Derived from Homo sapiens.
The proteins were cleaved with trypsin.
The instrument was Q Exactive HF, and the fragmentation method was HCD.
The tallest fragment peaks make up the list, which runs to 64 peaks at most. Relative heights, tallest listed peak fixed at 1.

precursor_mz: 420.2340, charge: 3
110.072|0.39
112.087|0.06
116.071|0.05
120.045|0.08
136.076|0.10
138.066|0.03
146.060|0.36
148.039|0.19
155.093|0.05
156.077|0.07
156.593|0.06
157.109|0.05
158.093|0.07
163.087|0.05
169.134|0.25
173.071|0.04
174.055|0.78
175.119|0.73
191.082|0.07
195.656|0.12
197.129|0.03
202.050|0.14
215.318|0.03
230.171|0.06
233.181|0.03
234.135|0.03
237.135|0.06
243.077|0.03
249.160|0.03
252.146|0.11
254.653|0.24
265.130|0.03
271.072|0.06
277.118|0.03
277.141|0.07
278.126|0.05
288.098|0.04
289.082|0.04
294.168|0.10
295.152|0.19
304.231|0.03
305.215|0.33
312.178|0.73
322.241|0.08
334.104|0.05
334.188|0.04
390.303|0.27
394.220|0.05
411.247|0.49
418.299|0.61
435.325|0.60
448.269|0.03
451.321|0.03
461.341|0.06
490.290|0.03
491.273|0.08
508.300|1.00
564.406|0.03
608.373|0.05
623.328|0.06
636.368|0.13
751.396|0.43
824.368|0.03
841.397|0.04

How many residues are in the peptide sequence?
7 residues in total.

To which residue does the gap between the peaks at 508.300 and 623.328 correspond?
The match is aspartate (D): gap 115.028, residue mass 115.027.

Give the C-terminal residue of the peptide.
R (arginine).

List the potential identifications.
1. [TMTpro]-IW[Dioxidation]DPVHR (confidence 90%)

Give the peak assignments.
110.072: imm(H) | 112.087: imm(R-NH3) | 156.593: y2++ | 157.109: y1-H2O+ | 158.093: y1-NH3+ | 169.134: PV-CO internal | 175.119: y1+ | 197.129: PV internal | 237.135: VH internal | 254.653: y4++ | 294.168: y2-H2O+ | 295.152: y2-NH3+ | 305.215: tag ion | 312.178: y2+ | 334.104: W[Dioxidation]D internal | 334.188: PVH internal | 390.303: a1+ | 394.220: y3-NH3+ | 411.247: y3+ | 418.299: b1+ | 490.290: y4-H2O+ | 491.273: y4-NH3+ | 508.300: y4+ | 608.373: a2+ | 623.328: y5+ | 636.368: b2+ | 751.396: b3+ | 824.368: y6-NH3+ | 841.397: y6+

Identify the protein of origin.
Tripeptidyl-peptidase 2 (TPP2, P29144), residues 137 to 143.